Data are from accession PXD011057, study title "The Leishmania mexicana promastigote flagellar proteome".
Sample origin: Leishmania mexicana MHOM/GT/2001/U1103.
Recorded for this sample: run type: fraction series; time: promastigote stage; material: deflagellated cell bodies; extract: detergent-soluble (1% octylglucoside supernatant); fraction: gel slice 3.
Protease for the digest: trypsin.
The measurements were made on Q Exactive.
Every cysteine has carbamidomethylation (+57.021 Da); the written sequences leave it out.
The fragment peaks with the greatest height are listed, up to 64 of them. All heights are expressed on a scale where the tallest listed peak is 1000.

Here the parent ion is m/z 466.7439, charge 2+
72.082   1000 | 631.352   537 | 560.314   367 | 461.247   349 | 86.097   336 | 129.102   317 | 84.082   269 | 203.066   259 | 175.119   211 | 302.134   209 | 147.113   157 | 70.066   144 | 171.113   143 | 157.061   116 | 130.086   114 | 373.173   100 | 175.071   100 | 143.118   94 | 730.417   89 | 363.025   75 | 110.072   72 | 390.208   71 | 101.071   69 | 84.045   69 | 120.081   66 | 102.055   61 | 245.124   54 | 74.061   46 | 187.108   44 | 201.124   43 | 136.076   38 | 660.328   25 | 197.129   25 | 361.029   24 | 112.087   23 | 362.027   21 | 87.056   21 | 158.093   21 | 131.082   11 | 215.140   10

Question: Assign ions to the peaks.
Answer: 175.119 is y1+ | 390.208 is y3+ | 461.247 is y4+ | 560.314 is y5+ | 631.352 is y6+ | 730.417 is y7+ | 203.066 is b2+ | 302.134 is b3+ | 373.173 is b4+ | 158.093 is y1-NH3+ | 245.124 is y2-NH3+ | 175.071 is a2+ | 143.118 is internal-VA-CO | 171.113 is internal-VA | 72.082 is immonium V | 84.045 is immonium Q-NH3 | 101.071 is immonium Q | 112.087 is immonium R-NH3

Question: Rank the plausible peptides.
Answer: SDVAVAQSR
Assignment confidence: near certain

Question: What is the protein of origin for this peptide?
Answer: Intraflagellar transport protein 172 (LMXM_21_0980, E9AV82), residues 579 to 587.